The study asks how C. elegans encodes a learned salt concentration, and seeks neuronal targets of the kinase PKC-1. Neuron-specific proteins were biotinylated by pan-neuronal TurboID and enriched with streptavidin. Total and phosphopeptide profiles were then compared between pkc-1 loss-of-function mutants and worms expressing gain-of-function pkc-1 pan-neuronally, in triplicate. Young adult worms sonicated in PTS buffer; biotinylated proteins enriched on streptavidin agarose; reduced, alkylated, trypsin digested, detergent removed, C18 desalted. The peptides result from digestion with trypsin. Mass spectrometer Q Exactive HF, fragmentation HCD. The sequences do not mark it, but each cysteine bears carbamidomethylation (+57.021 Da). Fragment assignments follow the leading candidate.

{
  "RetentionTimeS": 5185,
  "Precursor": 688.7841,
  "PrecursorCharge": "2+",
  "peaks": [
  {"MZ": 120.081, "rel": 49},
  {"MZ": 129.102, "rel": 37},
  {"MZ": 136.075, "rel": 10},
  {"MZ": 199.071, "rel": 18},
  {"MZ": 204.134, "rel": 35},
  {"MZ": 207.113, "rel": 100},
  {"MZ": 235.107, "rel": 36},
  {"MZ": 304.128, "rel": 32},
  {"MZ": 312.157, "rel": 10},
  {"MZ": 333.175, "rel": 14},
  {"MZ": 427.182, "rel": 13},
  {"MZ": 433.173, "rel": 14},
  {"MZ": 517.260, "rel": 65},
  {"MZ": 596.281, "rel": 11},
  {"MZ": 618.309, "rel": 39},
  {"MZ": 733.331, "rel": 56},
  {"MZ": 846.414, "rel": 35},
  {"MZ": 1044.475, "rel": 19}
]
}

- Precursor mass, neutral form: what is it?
  The value is 1375.554 Da, the product of (m/z − 1.00728) and 2.

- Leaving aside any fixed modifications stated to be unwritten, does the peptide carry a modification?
  Yes, this peptide has phosphorylation on S3.

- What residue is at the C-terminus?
  The residue is lysine (K).

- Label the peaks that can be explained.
  120.081 is imm F, 129.102 is y1-H2O+, 204.134 is y2+, 207.113 is a2+, 235.107 is b2+, 304.128 is b3-H3PO4+, 333.175 is y3+, 433.173 is b4-H3PO4+, 517.260 is y5+, 596.281 is y11-H3PO4++, 618.309 is y6+, 733.331 is y7+, 846.414 is y8+, 1044.475 is y10-H3PO4+

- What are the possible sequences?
  SFS[Phospho]ELDTPSEGK
Match probability: 99%

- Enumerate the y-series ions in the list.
  y2, y3, y5, y6, y7 and y8.

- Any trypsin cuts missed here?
  Missed cleavages: none.

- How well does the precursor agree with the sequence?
  Computed m/z 688.7845, giving -0.6 ppm error.

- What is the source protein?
  Oxidation resistance protein 1 (lmd-3, H2L003), residues 323 to 334.